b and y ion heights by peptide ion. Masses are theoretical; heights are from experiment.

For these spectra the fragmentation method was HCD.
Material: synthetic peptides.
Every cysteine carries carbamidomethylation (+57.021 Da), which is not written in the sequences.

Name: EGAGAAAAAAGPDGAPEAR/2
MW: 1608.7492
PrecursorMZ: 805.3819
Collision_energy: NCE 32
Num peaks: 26
175.119 6 y1
187.071 3 b2
246.156 16 y2
258.108 7 b3
315.130 5 b4
386.167 9 b5
435.209 2 y9 2+
457.204 16 b6
472.251 27 y4
528.241 17 b7
543.289 4 y5
599.278 17 b8
600.310 58 y6
670.315 13 b9
715.337 3 y7
741.353 4 b10
798.374 2 b11
812.390 39 y8
869.411 100 y9
940.448 80 y10
1011.485 78 y11
1082.522 73 y12
1153.560 54 y13
1224.597 34 y14
1295.634 4 y15
1352.655 4 y16

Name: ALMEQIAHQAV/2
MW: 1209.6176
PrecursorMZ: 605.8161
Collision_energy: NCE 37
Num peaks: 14
118.086 20 y1
185.128 100 b2
189.123 6 y2
316.169 14 b3
317.182 14 y3
445.212 8 b4
454.241 54 y4
525.278 20 y5
573.270 14 b5
638.362 14 y6
766.421 9 y7
894.450 7 b8
895.463 12 y8
1026.504 14 y9

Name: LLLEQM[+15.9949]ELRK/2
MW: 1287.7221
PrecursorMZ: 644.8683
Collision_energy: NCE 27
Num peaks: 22
147.113 7 y1
227.175 59 b2
303.214 10 y2
340.259 12 b3
410.721 5 y6 2+
416.298 7 y3
469.302 9 b4
475.242 15 y7 2+
531.784 100 y8 2+
545.341 8 y4
571.816 8 b9 2+
588.326 39 y9 2+
597.361 3 b5
692.376 13 y5
744.396 2 b6
820.435 25 y6
873.439 2 b7
949.477 38 y7
986.523 1 b8
1062.561 45 y8
1142.624 4 b9
1175.645 3 y9

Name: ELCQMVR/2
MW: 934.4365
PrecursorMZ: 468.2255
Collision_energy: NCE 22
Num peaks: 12
175.119 50 y1
243.134 16 b2
267.147 1 y4 2+
274.187 40 y2
347.162 88 y5 2+
403.165 4 b3
403.704 11 y6 2+
405.228 61 y3
531.223 1 b4
533.286 83 y4
693.317 100 y5
806.401 3 y6

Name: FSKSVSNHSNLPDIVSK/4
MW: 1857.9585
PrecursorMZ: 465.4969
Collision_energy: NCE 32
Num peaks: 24
147.113 23 y1
223.652 2 y4 2+
234.145 77 y2
235.108 9 b2
329.692 49 y6 2+
333.213 52 y3
363.203 6 b3
363.509 1 b10 3+
444.222 16 b8 2+
446.297 30 y4
450.235 7 b4
487.738 19 b9 2+
544.760 100 b10 2+
549.303 4 b5
561.324 49 y5
571.304 2 y16 3+
601.302 40 b11 2+
658.377 59 y6
707.341 18 b13 2+
748.889 2 y14 2+
750.378 5 b7
887.437 4 b8
974.469 2 b9
1088.512 2 b10

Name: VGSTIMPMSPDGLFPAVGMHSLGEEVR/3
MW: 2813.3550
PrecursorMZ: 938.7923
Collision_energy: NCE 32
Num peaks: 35
157.097 6 b2
175.119 12 y1
244.129 4 b3
274.187 15 y2
345.177 12 b4
403.230 8 y3
458.261 12 b5
557.769 3 y10 2+
589.301 23 b6
607.303 4 y11 2+
691.348 30 y13 2+
702.378 9 y6
764.882 14 y14 2+
789.410 20 y7
817.395 7 b8
849.935 9 y16 2+
907.449 6 y17 2+
926.469 17 y8
955.975 26 y18 2+
999.491 15 y19 2+
1013.483 5 b20 2+
1057.510 7 y9
1113.538 41 y21 2+
1114.531 92 y10
1179.058 9 y22 2+
1206.573 2 b24 2+
1213.599 13 y11
1284.636 6 y12
1381.689 100 y13
1433.680 3 b14
1528.758 24 y14
1641.842 4 y15
1698.863 7 y16
1700.839 5 b17
1910.943 6 y18

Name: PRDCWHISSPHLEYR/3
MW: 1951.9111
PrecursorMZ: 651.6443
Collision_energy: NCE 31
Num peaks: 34
175.119 8 y1
254.161 4 b2
265.113 1 b4 2+
338.182 31 y2
359.188 10 y5 2+
369.188 3 b3
407.714 23 y6 2+
426.682 100 b6 2+
451.230 4 y7 2+
467.225 5 y3
483.224 32 b7 2+
494.746 7 y8 2+
526.740 21 b8 2+
529.219 3 b4
551.288 9 y9 2+
570.256 8 b9 2+
580.309 14 y4
687.312 20 b11 2+
715.298 20 b5
717.368 11 y5
743.854 4 b12 2+
792.872 2 y12 2+
808.375 16 b13 2+
814.421 43 y6
850.386 3 y13 2+
852.357 33 b6
889.907 2 b14 2+
901.453 25 y7
965.441 4 b7
988.485 76 y8
1052.473 2 b8
1101.569 18 y9
1139.505 5 b9
1238.628 2 y10

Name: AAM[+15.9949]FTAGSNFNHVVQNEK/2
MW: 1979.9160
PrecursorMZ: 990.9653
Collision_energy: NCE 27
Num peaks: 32
147.113 4 y1
276.155 5 y2
290.117 55 b3
390.198 51 y3
437.185 8 b4
518.257 58 y4
538.233 33 b5
609.270 16 b6
617.325 83 y5
666.292 9 b7
686.834 6 y12 2+
716.394 26 y6
722.352 8 y13 2+
753.324 6 b8
772.876 24 y14 2+
846.410 37 y15 2+
853.453 32 y7
917.912 20 b17 2+
919.928 22 y16 2+
955.447 17 y17 2+
967.496 27 y8
1014.435 7 b10
1114.564 20 y9
1228.607 31 y10
1265.537 20 b12
1315.639 29 y11
1364.605 37 b13
1372.660 100 y12
1443.698 62 y13
1463.674 42 b14
1544.745 20 y14
1591.732 7 b15

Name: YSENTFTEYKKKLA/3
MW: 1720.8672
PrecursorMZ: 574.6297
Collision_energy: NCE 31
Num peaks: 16
203.139 7 y2
251.103 22 b2
331.234 11 y3
375.747 6 y6 2+
459.329 8 y4
490.792 5 y8 2+
564.327 11 y9 2+
587.424 5 y5
614.850 12 y10 2+
671.872 29 y11 2+
736.393 58 y12 2+
750.487 8 y6
779.909 100 y13 2+
879.530 5 y7
980.578 10 y8
1127.646 5 y9

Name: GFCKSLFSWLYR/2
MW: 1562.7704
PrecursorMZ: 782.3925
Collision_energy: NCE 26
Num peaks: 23
175.119 10 y1
205.097 2 b2
338.182 10 y2
365.128 35 b3
451.266 9 y3
493.223 7 b4
580.255 13 b5
600.332 18 y9 2+
637.346 8 y4
680.348 67 y10 2+
693.339 12 b6
724.378 29 y5
753.882 7 y11 2+
840.407 10 b7
871.446 48 y6
927.439 5 b8
984.530 38 y7
1071.562 100 y8
1113.519 4 b9
1199.657 25 y9
1226.603 2 b10
1359.688 6 y10
1389.666 4 b11

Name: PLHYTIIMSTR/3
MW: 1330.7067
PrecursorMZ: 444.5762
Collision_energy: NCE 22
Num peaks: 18
175.119 2 y1
247.623 10 y4 2+
276.167 3 y2
304.165 17 y5 2+
306.661 14 b5 2+
348.203 4 b3
360.707 2 y6 2+
363.199 59 y3
419.745 9 b7 2+
485.265 2 b8 2+
494.239 100 y4
511.266 4 b4
607.323 49 y5
612.314 23 b5
720.407 8 y6
725.398 44 b6
821.455 2 y7
838.482 13 b7

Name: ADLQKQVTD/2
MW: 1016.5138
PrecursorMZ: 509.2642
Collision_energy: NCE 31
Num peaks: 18
134.045 26 y1
187.071 27 b2
235.092 100 y2
300.155 20 b3
342.687 8 b6 2+
392.222 5 b7 2+
416.232 19 y7 2+
428.214 13 b4
442.745 19 b8 2+
462.219 5 y4
556.309 10 b5
590.314 47 y5
684.367 39 b6
718.373 27 y6
783.436 49 b7
831.457 15 y7
884.484 5 b8
946.484 4 y8

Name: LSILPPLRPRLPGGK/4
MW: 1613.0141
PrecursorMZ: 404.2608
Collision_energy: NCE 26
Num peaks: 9
201.123 21 b2
314.207 3 b3
396.584 47 y11 3+
434.279 19 y12 3+
471.973 4 y13 3+
500.984 10 y14 3+
545.846 14 y10 2+
594.372 100 y11 2+
650.914 42 y12 2+